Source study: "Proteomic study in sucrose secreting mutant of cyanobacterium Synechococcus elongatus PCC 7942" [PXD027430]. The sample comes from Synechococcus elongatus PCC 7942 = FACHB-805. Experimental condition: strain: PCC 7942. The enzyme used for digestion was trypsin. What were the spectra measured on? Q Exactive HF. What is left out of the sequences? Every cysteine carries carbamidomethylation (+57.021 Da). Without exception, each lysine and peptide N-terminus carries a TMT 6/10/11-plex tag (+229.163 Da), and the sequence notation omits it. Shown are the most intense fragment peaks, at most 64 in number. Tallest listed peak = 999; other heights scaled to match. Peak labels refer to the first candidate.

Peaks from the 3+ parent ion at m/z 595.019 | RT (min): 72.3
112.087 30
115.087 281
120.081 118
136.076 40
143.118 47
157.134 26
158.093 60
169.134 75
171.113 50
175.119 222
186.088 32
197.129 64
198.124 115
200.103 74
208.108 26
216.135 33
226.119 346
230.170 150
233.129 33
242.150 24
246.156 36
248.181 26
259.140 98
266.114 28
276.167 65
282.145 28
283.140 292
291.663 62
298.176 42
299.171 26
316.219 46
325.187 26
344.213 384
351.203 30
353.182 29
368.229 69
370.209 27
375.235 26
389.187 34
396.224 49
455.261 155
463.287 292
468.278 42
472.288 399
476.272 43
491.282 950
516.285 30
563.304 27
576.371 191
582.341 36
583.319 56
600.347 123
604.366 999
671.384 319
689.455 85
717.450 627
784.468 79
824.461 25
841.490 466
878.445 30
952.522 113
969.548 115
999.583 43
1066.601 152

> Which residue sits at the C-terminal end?
R (arginine).

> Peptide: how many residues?
Number of residues: 14.

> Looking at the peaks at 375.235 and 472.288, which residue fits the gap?
Difference 97.053, in line with proline (P) (residue mass 97.053).

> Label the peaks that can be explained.
175.119: y1
276.167: y2
375.235: y3
472.288: y4
600.347: y5
671.384: y6
784.468: y7
841.490: y8
969.548: y9
1066.601: y10
344.213: b1
491.282: b2
604.366: b3
717.450: b4
999.583: b7
158.093: y1-NH3
259.140: y2-NH3
455.261: y4-NH3
582.341: y5-H2O
583.319: y5-NH3
824.461: y8-NH3
952.522: y9-NH3
476.272: y9-H2O 2+
316.219: a1
463.287: a2
576.371: a3
689.455: a4
143.118: int. GL-CO
169.134: int. PV-CO
171.113: int. GL
186.088: int. QG
197.129: int. PV
198.124: int. PQ-CO
200.103: int. AQ
226.119: int. PQ
242.150: int. GLA
283.140: int. PQG
298.176: int. PVT
299.171: int. QGL
325.187: int. QPV
370.209: int. QGLA
396.224: int. LPQG
112.087: immonium R-NH3
120.081: immonium F
230.170: whole tag

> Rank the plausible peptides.
NFLLPQGLAQPVTR
Certainty: 99%
Other candidates: -